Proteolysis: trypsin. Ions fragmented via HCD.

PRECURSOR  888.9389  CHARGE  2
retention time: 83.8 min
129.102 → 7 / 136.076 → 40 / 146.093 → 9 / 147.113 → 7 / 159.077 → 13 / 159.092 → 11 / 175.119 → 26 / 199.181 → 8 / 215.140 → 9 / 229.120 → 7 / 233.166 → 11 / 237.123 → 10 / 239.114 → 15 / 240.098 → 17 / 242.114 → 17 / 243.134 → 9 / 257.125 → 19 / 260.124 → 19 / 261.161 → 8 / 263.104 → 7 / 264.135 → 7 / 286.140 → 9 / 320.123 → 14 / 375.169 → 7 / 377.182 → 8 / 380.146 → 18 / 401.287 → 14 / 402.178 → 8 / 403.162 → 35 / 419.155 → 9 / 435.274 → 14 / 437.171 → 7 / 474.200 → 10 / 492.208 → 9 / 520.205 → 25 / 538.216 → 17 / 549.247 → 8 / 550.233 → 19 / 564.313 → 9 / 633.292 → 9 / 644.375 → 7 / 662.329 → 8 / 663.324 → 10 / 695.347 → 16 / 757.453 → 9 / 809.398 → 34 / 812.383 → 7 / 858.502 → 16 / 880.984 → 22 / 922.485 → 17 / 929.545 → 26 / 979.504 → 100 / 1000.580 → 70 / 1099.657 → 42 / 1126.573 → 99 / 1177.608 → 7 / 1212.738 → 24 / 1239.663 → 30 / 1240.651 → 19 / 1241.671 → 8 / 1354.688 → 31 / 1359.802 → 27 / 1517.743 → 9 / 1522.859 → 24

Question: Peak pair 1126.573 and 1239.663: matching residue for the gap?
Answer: The gap comes to 113.090. The residue that fits is leucine or isoleucine (L/I), residue mass 113.084.

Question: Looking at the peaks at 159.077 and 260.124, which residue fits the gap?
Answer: The interval measures 101.047 and matches threonine (T), residue mass 101.048.

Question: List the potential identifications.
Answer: TGTYDLFGLNMEFLR, confident

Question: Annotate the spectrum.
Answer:
Y immonium 136.08
b2+ 159.08
y1+ 175.12
internal DL 229.12
internal LF-CO 233.17
b3-H2O+ 242.11
b3+ 260.12
internal LF 261.16
internal TYD 380.15
y3+ 435.27
internal GTYD 437.17
b5-H2O+ 520.21
b5+ 538.22
y4+ 564.31
b6-H2O+ 633.29
y5+ 695.35
y6+ 809.40
y7+ 922.49
y8+ 979.50
y9+ 1126.57
y10+ 1239.66
y11+ 1354.69
y12+ 1517.74